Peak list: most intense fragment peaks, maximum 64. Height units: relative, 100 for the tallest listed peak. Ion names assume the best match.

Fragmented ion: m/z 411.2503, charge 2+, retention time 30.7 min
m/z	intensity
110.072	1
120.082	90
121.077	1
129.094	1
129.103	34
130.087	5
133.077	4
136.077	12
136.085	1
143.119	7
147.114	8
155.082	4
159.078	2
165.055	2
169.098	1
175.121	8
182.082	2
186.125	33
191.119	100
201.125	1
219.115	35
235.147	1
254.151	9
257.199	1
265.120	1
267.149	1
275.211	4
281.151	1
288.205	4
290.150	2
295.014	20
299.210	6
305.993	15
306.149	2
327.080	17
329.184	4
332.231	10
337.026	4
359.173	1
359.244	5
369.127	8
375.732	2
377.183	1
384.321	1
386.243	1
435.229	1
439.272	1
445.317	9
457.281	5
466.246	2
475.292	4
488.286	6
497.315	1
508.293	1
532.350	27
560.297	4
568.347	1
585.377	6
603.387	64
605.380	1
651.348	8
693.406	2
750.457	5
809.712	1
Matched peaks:
- 120.082: imm F
- 129.103: y(1)-H2O
- 130.087: y(1)-NH3
- 147.114: y(1)
- 159.078: int(AS)
- 186.125: int(GK)
- 191.119: a(2)
- 201.125: int(SL)
- 219.115: b(2)
- 257.199: y(2)-H2O
- 275.211: y(2)
- 290.150: b(3)
- 299.210: int(LGK)
- 306.149: int(FAS)
- 329.184: int(ASLG)
- 332.231: y(3)
- 359.173: b(4)-H2O
- 375.732: y(7)++
- 377.183: b(4)
- 386.243: int(SLGK)
- 445.317: y(4)
- 532.350: y(5)
- 585.377: y(6)-H2O
- 603.387: y(6)
- 750.457: y(7)
Putative peptide: AFASLGKK (0.99)
PTMs: none | Precursor mass error: +6.5 ppm | Share of listed intensity explained: 72% | Cleavages seen: 7 of 7 | Source protein: UL16-binding protein 1 (ULBP1, Q9BZM6) | Taxon: Homo sapiens | Precursor neutral mass: 820.486 Da | Order taken from the database: none

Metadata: The material is from Homo sapiens. Cleaved with trypsin. Fragment ions were generated by HCD.